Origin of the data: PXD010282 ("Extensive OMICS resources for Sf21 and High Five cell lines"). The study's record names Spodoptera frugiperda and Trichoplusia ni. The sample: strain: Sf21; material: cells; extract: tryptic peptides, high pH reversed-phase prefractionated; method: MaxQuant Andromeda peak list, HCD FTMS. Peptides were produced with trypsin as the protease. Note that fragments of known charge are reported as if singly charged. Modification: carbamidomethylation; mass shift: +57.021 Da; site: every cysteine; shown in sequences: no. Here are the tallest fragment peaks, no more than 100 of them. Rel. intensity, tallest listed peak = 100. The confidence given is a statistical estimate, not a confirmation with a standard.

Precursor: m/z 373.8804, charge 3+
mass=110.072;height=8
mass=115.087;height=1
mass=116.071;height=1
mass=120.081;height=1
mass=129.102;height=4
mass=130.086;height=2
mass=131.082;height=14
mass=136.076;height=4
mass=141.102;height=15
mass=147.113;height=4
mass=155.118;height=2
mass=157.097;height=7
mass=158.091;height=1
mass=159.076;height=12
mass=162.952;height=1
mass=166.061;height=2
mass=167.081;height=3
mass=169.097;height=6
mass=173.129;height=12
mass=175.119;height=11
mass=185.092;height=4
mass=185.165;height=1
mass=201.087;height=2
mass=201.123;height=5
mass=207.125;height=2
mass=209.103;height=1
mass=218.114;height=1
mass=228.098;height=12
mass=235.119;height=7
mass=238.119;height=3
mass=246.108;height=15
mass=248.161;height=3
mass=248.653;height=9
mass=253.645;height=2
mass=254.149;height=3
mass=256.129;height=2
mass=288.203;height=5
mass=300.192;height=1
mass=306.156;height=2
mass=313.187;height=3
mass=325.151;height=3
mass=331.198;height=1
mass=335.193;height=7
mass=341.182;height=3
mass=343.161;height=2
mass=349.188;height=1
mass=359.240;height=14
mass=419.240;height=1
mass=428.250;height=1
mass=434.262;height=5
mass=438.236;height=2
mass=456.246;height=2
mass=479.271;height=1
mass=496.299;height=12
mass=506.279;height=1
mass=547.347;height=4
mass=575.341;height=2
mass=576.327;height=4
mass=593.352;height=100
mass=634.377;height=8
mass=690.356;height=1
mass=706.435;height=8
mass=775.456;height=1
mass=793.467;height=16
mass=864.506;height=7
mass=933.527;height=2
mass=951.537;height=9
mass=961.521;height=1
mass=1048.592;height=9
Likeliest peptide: APSASLPHALR, 0.99
Modifications: none; Elemental formula: C49H82N16O14; Precursor mass error: -0.2 ppm; Matched intensity: 81%; Backbone bonds with an ion: 10 of 10; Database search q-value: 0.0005; Taxon: Spodoptera frugiperda; Measured neutral mass: 1118.619 Da; Residues the ladder does not order: none
Ion assignments: 175.119 y(1); 288.203 y(2); 359.240 y(3); 496.299 y(4); 248.653 y(4)++; 593.352 y(5); 706.435 y(6); 793.467 y(7); 864.506 y(8); 951.537 y(9); 1048.592 y(10); 169.097 b(2); 256.129 b(3); 158.091 y(1)-NH3; 479.271 y(4)-NH3; 576.327 y(5)-NH3; 775.456 y(7)-H2O; 933.527 y(9)-H2O; 238.119 b(3)-H2O; 141.102 a(2); 131.082 int(SA-CO); 157.097 int(PS-CO); 159.076 int(SA); 167.081 int(PS-H2O); 173.129 int(SL-CO); 185.092 int(PS); 201.123 int(SL); 207.125 int(PH-CO); 209.103 int(HA); 228.098 int(SAS-H2O); 235.119 int(PH); 246.108 int(SAS); 306.156 int(PHA); 343.161 int(PSAS); 419.240 int(LPHA); 456.246 int(PSASL); 110.072 Imm-H